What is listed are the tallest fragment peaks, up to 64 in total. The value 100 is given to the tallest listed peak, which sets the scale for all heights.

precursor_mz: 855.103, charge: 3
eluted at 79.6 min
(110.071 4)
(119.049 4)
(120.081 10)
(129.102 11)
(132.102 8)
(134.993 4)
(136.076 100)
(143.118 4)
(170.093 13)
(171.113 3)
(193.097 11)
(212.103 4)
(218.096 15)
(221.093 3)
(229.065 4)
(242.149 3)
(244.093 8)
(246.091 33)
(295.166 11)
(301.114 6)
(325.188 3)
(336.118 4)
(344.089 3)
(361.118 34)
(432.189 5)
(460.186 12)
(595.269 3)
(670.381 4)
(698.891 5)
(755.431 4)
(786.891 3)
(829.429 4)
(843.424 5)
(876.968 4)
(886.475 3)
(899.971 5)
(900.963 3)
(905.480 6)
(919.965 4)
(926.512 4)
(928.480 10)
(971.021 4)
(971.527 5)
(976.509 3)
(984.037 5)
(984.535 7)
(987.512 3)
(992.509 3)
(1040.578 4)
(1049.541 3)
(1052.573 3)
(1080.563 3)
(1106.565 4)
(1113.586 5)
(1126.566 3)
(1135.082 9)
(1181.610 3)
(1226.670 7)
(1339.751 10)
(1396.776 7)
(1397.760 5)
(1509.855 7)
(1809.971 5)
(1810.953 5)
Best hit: NMDVPNIKRNDFQLIGIQDGYL - 0.99
Elemental formula: C113H179N31O35S
Theoretical neutral mass: 2562.2901 Da
Matched intensity: 67%
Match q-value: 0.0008
Precursor neutral mass: 2562.287 Da
Peak assignments: 132.10 [y(1)]; 295.17 [y(2)]; 595.27 [y(5)]; 1052.57 [y(18)++]; 246.09 [b(2)]; 361.12 [b(3)]; 460.19 [b(4)]; 786.89 [b(13)++]; 843.42 [b(14)++]; 899.97 [b(15)++]; 928.48 [b(16)++]; 1106.57 [b(19)++]; 1135.08 [b(20)++]; 229.07 [b(2)-NH3]; 344.09 [b(3)-NH3]; 919.97 [b(16)-NH3++]; 976.51 [b(17)-NH3++]; 1126.57 [b(20)-NH3++]; 218.10 [a(2)]; 432.19 [a(4)]; 143.12 [int IG-CO]; 171.11 [int IG]; 193.10 [int GY-CO]; 212.10 [int PN]; 221.09 [int GY]; 242.15 [int QL]; 244.09 [int QD]; 301.11 [int QDG]; 325.19 [int PNI]; 336.12 [int DGY]; 120.08 [imm F]; 136.08 [imm Y]

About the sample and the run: The study's record names Escherichia coli and Homo sapiens. Sample details: strain: A549; material: cells. Undigested sample; no protease applied. Spectra from Orbitrap Exploris 480, fragmentation method HCD.